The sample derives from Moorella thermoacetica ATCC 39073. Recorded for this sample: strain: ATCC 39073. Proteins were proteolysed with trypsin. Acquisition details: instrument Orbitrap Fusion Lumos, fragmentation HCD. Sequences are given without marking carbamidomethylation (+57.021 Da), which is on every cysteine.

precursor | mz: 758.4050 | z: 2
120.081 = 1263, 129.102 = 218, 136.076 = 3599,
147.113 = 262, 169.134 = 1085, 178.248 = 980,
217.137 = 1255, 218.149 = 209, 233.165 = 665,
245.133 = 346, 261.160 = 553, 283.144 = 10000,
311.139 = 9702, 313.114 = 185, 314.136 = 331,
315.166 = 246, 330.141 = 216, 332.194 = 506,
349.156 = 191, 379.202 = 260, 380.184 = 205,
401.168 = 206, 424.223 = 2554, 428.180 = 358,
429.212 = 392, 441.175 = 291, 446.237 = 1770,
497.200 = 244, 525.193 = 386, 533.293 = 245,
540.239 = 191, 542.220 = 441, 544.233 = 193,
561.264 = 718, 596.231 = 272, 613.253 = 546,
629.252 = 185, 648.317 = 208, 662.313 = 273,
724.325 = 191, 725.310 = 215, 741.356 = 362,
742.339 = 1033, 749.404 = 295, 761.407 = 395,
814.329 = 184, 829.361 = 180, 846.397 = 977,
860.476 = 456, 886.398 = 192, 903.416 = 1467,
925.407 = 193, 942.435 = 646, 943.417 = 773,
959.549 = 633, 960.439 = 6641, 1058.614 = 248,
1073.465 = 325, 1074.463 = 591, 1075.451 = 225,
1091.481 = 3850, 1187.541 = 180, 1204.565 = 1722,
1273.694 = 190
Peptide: QNSQVVVLDADLSK - probable
Share of listed intensity explained: 6%
Precursor neutral mass: 1514.795 Da
Order not fixed by the main ion series: Q1-N2, A10-S13
Annotation: 129.10 = y1-H2O | 147.11 = y1 | 313.11 = b3-NH3 | 330.14 = b3 | 441.18 = b4-NH3 | 533.29 = y5 | 540.24 = b5-NH3 | 648.32 = y6 | 749.40 = p-H2O²⁺ | 761.41 = y7 | 860.48 = y8 | 959.55 = y9 | 1058.61 = y10 | 1273.69 = y12
Likely co-fragmented peptide: YFLMGGSPTDNNAK/2 at m/z 757.85, with 218.15 = y2 | 311.14 = b2 | 332.19 = y3 | 424.22 = b3 | 446.24 = y4 | 561.26 = y5 | 662.31 = y6 | 846.40 = y8 | 903.42 = y9 | 960.44 = y10 | 1091.48 = y11 | 1204.57 = y12